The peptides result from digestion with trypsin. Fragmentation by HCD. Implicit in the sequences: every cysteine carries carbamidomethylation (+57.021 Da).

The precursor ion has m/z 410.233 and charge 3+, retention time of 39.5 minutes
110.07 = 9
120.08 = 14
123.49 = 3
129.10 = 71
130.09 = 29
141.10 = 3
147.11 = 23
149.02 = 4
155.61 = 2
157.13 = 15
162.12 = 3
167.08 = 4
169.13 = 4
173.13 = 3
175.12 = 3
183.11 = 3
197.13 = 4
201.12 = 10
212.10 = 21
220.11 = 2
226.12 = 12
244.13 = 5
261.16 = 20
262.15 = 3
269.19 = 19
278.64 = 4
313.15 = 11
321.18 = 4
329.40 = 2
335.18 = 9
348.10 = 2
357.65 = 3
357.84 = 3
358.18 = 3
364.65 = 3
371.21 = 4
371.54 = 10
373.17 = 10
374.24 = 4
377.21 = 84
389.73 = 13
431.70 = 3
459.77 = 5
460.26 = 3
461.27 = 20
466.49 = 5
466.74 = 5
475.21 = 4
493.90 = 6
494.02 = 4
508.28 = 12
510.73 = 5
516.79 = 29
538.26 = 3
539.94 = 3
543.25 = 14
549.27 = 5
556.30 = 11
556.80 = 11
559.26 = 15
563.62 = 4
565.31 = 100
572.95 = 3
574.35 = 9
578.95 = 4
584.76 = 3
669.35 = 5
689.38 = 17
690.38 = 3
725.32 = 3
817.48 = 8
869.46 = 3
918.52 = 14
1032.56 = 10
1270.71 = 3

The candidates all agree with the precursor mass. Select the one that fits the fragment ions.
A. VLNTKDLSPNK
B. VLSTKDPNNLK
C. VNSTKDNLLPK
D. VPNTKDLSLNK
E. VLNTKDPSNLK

Option D. The b and y ions that match come to 3 for A, 4 for B, 2 for C, 13 for D and 4 for E.

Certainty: 99%
Peak identities:
129.10 y(1)-18
130.09 y(1)-17
147.11 y(1)
169.13 a(2)
173.13 int LS-28
183.11 int LS-18
197.13 b(2)
201.12 int LS
212.10 int PN
244.13 y(2)-17
261.16 y(2)
262.15 b(5)-17(2+)
313.15 int PNT
374.24 y(3)
377.21 y(10)(3+)
459.77 y(8)(2+)
461.27 y(4)
508.28 y(9)-17(2+)
516.79 y(9)(2+)
556.30 y(10)-18(2+)
556.80 y(10)-17(2+)
565.31 y(10)(2+)
574.35 y(5)
689.38 y(6)
817.48 y(7)
918.52 y(8)
1032.56 y(9)